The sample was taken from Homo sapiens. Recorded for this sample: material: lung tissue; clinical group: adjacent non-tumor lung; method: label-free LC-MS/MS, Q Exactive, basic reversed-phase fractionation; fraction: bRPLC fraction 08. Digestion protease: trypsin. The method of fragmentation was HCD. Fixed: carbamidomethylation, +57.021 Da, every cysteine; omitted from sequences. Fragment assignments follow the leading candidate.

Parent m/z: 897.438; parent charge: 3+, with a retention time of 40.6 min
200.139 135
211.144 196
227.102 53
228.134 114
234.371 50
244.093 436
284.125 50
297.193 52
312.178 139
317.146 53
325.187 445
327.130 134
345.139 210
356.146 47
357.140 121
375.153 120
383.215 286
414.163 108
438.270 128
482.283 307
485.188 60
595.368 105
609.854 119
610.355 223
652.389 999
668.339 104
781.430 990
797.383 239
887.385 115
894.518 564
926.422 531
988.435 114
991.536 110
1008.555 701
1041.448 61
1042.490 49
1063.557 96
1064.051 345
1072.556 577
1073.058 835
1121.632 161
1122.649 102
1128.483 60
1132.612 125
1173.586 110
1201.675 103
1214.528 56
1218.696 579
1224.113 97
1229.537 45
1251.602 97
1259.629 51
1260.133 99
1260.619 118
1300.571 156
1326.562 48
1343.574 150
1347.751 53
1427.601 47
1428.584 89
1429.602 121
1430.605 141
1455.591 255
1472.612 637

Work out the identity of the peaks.
mz,ion
312.18,y(2)
383.22,y(3)
482.28,y(4)
595.37,y(5)
652.39,y(6)
781.43,y(7)
894.52,y(8)
1008.56,y(9)
1218.70,y(11)
609.85,y(11)++
1072.56,y(19)++
1173.59,y(21)++
1224.11,y(22)++
1259.63,y(23)++
244.09,b(2)
345.14,b(3)
887.39,b(8)
988.44,b(9)
1214.53,b(11)
1343.57,b(12)
1472.61,b(13)
991.54,y(9)-NH3
1201.68,y(11)-NH3
1063.56,y(19)-H2O++
1064.05,y(19)-NH3++
327.13,b(3)-H2O
414.16,b(4)-H2O
1455.59,b(13)-NH3
317.15,a(3)
200.14,int. LN-CO
211.14,int. PL
227.10,int. PE
228.13,int. LN
325.19,int. PLN
356.15,int. PEE
375.15,int. ATSD
438.27,int. PLNL
485.19,int. PEEE
668.34,int. PSRTPE
1073.06,y(19)++ isotope
1260.13,y(23)++ isotope

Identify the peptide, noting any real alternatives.
[Carbamyl]-EATSDPSRTPEEEPLNLEGLVAHR (99%)

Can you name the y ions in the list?
y2, y3, y4, y5, y6, y7, y8, y9, y11, y19, y21, y22 and y23.

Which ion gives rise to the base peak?
Peak m/z 652.389 -> y(6): the last 6 residues (GLVAHR), charge 1+.

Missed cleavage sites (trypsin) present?
1 (after R8).